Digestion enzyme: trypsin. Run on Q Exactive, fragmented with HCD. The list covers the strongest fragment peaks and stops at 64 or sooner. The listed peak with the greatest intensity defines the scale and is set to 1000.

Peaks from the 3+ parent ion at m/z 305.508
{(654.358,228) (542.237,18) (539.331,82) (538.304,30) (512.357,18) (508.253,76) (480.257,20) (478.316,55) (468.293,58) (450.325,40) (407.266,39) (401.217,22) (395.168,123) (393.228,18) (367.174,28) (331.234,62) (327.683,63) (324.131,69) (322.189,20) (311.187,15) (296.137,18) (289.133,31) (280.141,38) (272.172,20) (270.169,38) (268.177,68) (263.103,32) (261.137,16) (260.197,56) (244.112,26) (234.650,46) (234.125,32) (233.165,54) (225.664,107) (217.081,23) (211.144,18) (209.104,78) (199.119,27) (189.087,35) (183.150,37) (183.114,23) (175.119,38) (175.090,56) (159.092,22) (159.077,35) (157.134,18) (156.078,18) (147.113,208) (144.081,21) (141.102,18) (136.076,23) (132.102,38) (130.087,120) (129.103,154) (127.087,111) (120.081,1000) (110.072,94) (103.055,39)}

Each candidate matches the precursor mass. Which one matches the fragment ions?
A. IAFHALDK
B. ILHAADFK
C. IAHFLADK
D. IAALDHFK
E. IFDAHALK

E.

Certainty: confident
Ions assigned: 120.081 is imm F | 654.358 is y6 | 147.113 is y1 | 129.103 is y1-H2O | 395.168 is int. DAHA | 130.087 is y1-NH3 | 110.072 is imm H | 539.331 is y5 | 209.104 is int. AH | 324.131 is int. DAH | 327.683 is y6^2+ | 331.234 is y3 | 468.293 is y4 | 260.197 is y2 | 233.165 is a2 | 234.650 is y4^2+ | 270.169 is y5^2+ | 280.141 is int. AHA | 263.103 is int. FD | 401.217 is y7^2+ | 322.189 is int. HAL | 393.228 is int. AHAL